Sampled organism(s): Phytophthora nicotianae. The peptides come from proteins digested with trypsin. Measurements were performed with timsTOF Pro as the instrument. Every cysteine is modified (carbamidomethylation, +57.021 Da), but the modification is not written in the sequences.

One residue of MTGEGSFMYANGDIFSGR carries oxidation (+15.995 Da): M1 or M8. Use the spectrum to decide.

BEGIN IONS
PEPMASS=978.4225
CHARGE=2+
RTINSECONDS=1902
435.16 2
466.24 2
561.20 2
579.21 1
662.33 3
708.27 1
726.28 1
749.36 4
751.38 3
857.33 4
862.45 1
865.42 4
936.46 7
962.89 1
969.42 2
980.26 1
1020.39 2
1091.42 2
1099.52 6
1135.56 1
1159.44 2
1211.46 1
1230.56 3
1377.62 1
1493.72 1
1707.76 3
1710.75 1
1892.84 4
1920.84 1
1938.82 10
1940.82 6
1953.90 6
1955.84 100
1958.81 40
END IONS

Evidence: b4 at 435.16, y11 at 1230.56 and y16 at 1707.76. Fits M1. Does not fit M8. The site is M1, and the peptide is written M(ox)TGEGSFMYANGDIFSGR.

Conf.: 0.99
Labelled peaks: y4 (466.24), y7 +GDI (751.38), y8 +N (865.42), y9 +A (936.46), y10 +Y (1099.52), y11 +M (1230.56), y12 +F (1377.62), y16 (1707.76), b4 (435.16), b6 +GS (579.21), b7 +F (726.28), b8 +M (857.33), b9 +Y (1020.39), b10 +A (1091.42), b6-H2O (561.20), b7-H2O (708.27), prec-H2O++ (969.42), prec (1955.84)